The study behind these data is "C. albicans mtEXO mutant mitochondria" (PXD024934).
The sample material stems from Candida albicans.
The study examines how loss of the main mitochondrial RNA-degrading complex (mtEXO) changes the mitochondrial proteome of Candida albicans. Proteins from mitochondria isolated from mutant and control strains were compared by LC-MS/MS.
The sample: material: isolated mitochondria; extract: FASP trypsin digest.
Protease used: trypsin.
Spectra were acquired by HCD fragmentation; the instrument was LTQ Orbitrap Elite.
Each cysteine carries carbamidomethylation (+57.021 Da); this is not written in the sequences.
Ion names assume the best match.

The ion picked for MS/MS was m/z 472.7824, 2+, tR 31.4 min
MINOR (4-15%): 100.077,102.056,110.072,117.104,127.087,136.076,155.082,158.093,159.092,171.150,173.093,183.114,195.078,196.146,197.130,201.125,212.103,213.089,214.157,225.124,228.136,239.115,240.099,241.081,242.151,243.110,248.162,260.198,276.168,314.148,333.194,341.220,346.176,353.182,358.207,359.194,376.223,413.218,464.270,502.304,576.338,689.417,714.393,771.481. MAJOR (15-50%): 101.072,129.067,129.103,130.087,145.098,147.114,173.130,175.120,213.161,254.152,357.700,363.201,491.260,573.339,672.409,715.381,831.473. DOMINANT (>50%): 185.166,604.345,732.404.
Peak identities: y6 (732.404), a2 (185.166), y5 (604.345), Imm-Q (101.072), y1 (175.120), y4 (491.260), y7 (831.473), y6-H2O++ (357.700), b2 (213.161), y3 (363.201), y6-NH3 (715.381), b3 (341.220), int. VQ (228.136), int. QL (242.151), precursor-NH3++ (464.270), y1-NH3 (158.093), y6-H2O (714.393), int. QL-CO (214.157), y3-NH3 (346.176), y2 (276.168)
Peptide matches:
#1 IVQLQSTR, almost certain
Modifications: none
Elemental formula: C40H73N13O13
Matched intensity: 53%
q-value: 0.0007
From protein: ER membrane protein complex subunit 1 (CAALFM_C501410CA, A0A1D8PN56)
Protein positions: 699-706
Order not fixed by the main ion series: none